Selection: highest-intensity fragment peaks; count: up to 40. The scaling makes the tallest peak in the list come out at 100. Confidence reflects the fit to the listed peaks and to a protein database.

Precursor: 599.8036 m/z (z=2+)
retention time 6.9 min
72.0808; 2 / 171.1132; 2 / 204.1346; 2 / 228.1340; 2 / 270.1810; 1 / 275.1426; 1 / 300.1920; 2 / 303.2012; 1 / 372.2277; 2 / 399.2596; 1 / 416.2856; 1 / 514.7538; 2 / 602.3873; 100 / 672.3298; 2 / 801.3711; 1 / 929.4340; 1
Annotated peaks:
y3 +PQK 372.2277
y6 +GQD 672.3298
y7 +E 801.3711
y8 +Q 929.4340
y9^2 +V 514.7538
b2 +GL 171.1132
b3 +V 270.1810
Imm-V 72.0808
Candidate peptides:
1. GLVQEGQDPQK	probable, 90%
Formula: C50H83N15O19
Cleavages seen: 5 of 10
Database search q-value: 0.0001
Protein's organism: Methylotuvimicrobium alcaliphilum
Measured neutral mass: 1197.593 Da

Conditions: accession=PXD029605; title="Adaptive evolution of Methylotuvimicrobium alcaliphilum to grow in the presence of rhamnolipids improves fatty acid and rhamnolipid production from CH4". The sample derives from Methylotuvimicrobium alcaliphilum 20Z. Conditions of this sample: material: cells; medium: Pi medium with methane. Protease: trypsin. The data come from 6550 iFunnel Q-TOF LC/MS.